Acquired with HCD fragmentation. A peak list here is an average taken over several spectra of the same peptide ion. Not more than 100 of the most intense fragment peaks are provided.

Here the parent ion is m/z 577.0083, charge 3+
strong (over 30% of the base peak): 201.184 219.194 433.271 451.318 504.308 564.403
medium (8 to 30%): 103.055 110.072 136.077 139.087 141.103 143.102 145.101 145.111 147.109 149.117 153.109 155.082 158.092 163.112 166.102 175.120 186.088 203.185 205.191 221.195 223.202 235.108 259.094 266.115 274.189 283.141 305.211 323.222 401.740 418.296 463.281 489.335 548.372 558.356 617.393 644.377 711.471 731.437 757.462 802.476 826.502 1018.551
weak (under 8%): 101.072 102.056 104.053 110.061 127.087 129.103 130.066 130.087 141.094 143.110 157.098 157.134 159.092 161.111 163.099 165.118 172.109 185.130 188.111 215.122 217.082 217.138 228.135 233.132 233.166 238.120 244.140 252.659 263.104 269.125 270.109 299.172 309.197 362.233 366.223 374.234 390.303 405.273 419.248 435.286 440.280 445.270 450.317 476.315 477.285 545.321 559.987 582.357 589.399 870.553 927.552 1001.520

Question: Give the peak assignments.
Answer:
451.318 → y1
564.403 → y2
711.471 → y3
826.502 → y4
927.552 → y5
433.271 → b1
504.308 → b2
617.393 → b3
731.437 → b4
802.476 → b5
1018.551 → b7
274.189 → y2-NH3 2+
1001.520 → b7-NH3
405.273 → a1
476.315 → a2
589.399 → a3
299.172 → internal ALN
101.072 → Imm-Q
305.211 → tag ion

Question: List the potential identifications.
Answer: (+304.21)-QALNATDFLK(+304.21) (99%)

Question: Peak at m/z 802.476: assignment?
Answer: m/z 802.476 is assigned as b5, that is, the first 5 residues (QALNA), charge 1+.